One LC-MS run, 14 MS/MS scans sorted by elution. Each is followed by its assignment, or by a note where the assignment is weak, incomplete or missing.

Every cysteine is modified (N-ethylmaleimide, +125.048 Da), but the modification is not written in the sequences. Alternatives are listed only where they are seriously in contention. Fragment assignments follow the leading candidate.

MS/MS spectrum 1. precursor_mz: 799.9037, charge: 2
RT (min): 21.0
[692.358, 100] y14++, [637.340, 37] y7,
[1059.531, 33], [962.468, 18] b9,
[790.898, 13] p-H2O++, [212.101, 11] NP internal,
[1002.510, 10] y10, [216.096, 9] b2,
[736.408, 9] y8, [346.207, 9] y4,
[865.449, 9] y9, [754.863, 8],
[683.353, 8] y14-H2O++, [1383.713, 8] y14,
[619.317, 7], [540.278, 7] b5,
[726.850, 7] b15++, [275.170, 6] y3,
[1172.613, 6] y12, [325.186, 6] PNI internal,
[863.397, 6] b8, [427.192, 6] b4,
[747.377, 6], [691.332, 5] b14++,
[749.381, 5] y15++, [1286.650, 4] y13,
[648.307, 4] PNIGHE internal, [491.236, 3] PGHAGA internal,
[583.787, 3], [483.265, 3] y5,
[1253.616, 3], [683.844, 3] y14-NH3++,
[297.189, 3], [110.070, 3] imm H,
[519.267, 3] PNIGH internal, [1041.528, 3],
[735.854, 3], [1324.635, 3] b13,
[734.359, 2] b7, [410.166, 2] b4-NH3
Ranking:
1. TNPNIGHEVPGHAGAK | high
Backbone bonds with an ion: 14 of 15; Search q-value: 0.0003

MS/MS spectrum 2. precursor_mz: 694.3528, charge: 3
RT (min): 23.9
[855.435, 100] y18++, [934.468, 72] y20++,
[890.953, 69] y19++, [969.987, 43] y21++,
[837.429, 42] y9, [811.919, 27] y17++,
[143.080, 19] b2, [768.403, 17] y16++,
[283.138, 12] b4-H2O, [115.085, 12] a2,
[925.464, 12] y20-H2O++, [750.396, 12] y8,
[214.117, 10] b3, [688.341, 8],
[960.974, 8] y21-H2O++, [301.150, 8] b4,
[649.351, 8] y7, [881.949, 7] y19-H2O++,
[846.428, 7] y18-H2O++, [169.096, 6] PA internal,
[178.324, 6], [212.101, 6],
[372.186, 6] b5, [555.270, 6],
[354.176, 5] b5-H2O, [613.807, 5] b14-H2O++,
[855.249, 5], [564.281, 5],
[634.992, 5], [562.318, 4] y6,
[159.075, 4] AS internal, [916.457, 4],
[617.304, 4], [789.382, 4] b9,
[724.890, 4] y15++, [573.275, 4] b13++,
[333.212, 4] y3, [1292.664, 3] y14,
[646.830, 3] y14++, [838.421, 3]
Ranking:
1. AAASASSSRPASTVSTSSAASVK | high
Backbone bonds with an ion: 14 of 22; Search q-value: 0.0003

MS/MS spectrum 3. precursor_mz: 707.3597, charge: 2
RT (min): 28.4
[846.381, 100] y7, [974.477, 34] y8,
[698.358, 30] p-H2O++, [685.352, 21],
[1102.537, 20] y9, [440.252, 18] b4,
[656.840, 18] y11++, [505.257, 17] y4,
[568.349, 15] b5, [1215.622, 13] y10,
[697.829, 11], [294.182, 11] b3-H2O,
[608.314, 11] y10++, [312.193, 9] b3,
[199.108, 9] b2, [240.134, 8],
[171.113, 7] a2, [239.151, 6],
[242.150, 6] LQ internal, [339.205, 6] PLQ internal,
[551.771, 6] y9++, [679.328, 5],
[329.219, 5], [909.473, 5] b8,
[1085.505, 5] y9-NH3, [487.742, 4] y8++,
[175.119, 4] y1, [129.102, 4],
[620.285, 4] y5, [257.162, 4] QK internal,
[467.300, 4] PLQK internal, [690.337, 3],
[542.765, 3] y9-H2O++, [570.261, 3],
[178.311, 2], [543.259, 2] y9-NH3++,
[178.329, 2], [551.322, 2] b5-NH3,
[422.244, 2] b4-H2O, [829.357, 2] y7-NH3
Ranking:
1. TPLQKPEDAMQR | high
Backbone bonds with an ion: 8 of 11; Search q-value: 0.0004

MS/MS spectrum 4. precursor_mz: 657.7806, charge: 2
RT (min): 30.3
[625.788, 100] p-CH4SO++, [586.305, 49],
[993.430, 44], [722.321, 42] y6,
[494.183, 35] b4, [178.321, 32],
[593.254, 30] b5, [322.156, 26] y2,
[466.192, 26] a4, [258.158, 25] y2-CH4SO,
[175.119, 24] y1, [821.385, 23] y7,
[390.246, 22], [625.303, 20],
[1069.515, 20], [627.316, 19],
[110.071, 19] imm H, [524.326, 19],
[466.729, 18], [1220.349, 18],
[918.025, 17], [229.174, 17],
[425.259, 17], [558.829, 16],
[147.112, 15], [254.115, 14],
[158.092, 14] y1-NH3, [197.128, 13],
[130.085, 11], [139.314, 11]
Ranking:
1. ACGHVGDIDM(+15.99)R | fairly high
Backbone bonds with an ion: 4 of 10; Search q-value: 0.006

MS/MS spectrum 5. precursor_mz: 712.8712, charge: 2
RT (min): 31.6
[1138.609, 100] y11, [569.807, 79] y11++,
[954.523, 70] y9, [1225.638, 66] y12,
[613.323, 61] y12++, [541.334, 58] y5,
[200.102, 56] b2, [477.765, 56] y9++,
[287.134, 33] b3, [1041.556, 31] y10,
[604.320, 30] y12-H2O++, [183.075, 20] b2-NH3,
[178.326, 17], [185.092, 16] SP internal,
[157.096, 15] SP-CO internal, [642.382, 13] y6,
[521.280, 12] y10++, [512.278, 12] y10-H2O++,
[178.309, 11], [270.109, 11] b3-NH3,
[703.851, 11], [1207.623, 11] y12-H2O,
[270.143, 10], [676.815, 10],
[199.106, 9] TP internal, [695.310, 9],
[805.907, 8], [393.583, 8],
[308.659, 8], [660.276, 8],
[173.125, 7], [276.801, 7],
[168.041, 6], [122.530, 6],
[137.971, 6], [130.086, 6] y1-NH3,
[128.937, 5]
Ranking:
1. AQSPSPSQTPPSLK | fairly high
Backbone bonds with an ion: 6 of 13; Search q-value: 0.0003

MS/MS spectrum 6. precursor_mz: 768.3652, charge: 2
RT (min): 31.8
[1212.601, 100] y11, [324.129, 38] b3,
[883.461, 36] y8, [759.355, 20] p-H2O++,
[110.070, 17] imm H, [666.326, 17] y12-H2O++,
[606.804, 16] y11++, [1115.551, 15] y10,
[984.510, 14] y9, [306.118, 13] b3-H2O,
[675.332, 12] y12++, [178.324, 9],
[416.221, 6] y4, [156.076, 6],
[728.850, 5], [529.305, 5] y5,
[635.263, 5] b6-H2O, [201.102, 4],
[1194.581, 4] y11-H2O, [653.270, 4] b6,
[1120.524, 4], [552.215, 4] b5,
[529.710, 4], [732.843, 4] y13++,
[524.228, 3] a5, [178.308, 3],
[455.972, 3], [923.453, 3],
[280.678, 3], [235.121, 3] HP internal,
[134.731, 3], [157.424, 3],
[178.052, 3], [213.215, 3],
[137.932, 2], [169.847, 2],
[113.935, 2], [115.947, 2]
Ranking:
1. ADHPMTPQEIGPSR | high
Backbone bonds with an ion: 8 of 13; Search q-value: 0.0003

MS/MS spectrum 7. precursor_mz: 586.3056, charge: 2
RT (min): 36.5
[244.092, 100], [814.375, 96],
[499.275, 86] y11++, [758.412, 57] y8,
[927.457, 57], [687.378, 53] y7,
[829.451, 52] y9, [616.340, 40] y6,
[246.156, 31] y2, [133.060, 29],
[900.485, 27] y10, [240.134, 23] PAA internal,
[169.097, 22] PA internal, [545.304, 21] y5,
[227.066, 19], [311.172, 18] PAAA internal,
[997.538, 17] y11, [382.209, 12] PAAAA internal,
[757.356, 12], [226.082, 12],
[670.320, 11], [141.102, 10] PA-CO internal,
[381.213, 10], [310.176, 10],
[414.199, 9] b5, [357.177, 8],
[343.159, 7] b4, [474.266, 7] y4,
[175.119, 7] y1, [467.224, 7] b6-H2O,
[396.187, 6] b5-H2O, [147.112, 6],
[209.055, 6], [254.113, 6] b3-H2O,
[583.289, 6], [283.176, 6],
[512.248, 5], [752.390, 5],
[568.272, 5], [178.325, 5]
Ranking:
1. SSPAAAAAAIDAR | high
Backbone bonds with an ion: 10 of 12; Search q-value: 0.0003
Apparently also in the isolation window: DQIGSSAMAYK (2+), giving 147.112 y1, 244.092 b2, 310.176 y2, 357.177 b3, 381.213 y3, 583.289 y5, 670.320 y6, 757.356 y7, 814.375 y8, 927.457 y9

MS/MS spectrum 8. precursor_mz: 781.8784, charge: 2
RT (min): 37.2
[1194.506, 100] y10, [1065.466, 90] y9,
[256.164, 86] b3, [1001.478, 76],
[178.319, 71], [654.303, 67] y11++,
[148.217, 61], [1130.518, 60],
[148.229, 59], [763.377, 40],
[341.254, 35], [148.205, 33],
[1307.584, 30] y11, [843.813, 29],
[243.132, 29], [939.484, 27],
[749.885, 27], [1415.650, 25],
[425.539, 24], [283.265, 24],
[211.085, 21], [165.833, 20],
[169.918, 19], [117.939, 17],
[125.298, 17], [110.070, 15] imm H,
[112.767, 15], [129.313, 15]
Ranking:
1. VGVIEGGYEVEHM(+15.99)K | low

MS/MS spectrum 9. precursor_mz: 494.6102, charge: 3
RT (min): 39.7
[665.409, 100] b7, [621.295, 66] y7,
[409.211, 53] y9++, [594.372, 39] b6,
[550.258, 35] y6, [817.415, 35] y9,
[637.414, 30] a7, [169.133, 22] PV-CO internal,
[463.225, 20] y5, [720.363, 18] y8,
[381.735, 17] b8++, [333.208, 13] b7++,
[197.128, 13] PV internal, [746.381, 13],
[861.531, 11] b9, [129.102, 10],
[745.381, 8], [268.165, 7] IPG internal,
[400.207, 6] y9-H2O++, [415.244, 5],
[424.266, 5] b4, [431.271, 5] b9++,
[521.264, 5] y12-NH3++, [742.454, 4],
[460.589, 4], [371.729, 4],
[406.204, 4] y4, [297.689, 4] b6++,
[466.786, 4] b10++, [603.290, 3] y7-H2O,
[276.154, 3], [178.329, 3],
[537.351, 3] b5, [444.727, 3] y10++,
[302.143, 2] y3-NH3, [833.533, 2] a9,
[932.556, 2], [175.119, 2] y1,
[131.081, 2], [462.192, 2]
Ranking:
1. RIPGLGAPVASGSGSR | high
Backbone bonds with an ion: 10 of 15; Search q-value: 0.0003

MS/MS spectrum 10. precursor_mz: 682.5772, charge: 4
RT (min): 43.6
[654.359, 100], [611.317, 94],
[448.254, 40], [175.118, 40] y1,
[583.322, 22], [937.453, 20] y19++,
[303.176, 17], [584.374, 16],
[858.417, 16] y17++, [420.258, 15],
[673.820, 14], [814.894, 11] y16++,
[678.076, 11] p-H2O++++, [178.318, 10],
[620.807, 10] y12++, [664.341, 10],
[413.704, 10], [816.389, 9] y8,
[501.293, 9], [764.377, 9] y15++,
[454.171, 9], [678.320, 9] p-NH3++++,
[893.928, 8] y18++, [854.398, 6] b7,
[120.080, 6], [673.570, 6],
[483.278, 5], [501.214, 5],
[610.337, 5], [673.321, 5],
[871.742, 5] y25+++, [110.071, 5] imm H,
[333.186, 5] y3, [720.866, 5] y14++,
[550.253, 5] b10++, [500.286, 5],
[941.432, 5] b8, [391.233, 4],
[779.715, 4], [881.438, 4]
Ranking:
1. NEERDPLSASTSSLHSTVSSATHASR | fairly high
Backbone bonds with an ion: 11 of 25; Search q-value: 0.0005

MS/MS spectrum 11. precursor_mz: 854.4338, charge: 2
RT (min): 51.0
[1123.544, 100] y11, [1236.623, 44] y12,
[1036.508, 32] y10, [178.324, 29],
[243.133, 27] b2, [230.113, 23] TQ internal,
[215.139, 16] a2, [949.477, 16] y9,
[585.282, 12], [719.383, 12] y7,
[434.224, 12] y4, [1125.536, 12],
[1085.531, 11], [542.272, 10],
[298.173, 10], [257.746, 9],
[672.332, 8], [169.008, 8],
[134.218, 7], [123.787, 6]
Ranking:
1. LETQLSSTEATLADTK | fairly high
Backbone bonds with an ion: 7 of 15; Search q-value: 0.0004; Protein: Uncharacterized protein (FGENESH: predicted gene_6.506, A0A0K3CFI2); Organism: Rhodotorula toruloides

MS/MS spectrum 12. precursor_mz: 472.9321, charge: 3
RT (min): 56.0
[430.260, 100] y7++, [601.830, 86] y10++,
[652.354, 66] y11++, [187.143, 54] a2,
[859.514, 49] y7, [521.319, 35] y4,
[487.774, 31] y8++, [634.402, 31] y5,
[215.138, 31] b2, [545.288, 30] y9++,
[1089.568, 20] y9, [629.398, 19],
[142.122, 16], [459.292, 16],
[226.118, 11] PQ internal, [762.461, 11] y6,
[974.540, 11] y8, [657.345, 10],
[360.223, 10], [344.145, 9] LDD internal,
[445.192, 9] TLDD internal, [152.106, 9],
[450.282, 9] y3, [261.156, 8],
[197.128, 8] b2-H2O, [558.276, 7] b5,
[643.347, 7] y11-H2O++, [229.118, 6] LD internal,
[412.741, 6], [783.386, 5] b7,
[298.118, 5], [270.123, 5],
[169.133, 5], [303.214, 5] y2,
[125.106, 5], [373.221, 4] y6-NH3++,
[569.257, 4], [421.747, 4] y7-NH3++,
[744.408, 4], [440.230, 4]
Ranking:
1. LTLDDPQIAFRK | high
Backbone bonds with an ion: 10 of 11; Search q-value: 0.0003

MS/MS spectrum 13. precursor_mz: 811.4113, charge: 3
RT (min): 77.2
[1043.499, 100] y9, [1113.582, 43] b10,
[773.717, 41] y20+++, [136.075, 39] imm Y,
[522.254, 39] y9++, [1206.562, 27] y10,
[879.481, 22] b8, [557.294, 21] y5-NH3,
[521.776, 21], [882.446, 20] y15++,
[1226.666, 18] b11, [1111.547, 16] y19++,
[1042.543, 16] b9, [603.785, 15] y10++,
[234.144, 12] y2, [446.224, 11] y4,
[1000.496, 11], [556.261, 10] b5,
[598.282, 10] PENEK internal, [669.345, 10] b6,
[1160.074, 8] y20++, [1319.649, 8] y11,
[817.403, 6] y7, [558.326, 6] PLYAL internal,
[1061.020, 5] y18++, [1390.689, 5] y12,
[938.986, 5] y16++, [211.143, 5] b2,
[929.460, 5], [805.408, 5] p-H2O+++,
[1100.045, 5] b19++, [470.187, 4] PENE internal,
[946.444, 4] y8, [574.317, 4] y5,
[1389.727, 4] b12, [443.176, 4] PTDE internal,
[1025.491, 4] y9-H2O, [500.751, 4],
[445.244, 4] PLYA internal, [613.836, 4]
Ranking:
1. IPTDELPLYALYPENEKPDSK | high
Backbone bonds with an ion: 15 of 20; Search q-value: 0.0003

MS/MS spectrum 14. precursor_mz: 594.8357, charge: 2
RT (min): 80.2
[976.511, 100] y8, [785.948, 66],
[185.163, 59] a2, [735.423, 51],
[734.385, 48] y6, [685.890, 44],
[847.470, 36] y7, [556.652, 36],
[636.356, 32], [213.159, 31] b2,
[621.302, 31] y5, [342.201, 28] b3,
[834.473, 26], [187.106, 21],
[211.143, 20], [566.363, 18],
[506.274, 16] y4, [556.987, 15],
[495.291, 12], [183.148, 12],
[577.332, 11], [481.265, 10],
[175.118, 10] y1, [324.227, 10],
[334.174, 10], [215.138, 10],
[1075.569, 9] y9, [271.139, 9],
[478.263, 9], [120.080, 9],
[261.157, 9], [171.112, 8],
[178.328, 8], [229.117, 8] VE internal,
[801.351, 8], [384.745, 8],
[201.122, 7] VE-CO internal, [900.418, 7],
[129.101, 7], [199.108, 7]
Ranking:
1. LVEILDSMIR | high
Backbone bonds with an ion: 7 of 9; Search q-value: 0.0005

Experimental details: Organisms in this study: Yarrowia lipolytica and Rhodotorula toruloides. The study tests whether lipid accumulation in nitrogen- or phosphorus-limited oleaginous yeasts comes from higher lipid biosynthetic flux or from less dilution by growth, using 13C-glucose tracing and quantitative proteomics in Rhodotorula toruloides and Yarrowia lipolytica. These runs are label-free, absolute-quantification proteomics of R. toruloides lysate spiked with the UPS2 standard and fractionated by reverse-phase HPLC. Conditions of this sample: strain: IFO0880; material: cells; method: label-free data-dependent acquisition, Orbitrap Fusion Lumos. Enzyme: trypsin. Ion dissociation was performed by HCD.